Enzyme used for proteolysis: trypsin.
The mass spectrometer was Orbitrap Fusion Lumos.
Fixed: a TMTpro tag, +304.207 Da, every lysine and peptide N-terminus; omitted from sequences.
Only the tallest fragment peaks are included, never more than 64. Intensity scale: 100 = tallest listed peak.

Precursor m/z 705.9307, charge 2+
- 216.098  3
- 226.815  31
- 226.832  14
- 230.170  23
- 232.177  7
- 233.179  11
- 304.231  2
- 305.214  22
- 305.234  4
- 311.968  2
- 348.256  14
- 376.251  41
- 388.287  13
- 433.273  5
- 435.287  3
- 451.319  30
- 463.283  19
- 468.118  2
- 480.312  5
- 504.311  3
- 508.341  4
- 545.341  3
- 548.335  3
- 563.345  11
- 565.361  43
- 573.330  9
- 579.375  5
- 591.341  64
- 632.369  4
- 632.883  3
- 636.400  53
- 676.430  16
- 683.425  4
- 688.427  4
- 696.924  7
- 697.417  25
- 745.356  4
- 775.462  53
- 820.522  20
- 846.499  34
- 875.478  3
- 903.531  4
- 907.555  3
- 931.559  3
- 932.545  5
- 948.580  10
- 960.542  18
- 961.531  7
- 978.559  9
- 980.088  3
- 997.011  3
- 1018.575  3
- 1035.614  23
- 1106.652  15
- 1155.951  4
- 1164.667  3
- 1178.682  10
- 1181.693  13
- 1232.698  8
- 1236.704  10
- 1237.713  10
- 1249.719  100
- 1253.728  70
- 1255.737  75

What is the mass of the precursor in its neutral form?
Computed: 1409.847 Da. Method: (m/z − 1.00728) × 2.

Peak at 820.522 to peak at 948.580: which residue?
The match is glutamine (Q): gap 128.058, residue mass 128.059.

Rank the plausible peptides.
ASQIAANK
Posterior probability: 99%
Alternatives: -

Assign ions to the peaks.
216.098 is SQ internal, 305.214 is whole tag, 348.256 is a1, 376.251 is b1, 435.287 is a2, 451.319 is y1, 463.283 is b2, 548.335 is y2-NH3, 563.345 is a3, 565.361 is y2, 573.330 is b3-H2O, 591.341 is b3, 636.400 is y3, 696.924 is p-H2O++, 697.417 is p-NH3++, 775.462 is b5, 820.522 is y5, 846.499 is b6, 931.559 is y6-NH3, 932.545 is a7, 948.580 is y6, 960.542 is b7, 1018.575 is y7-NH3, 1035.614 is y7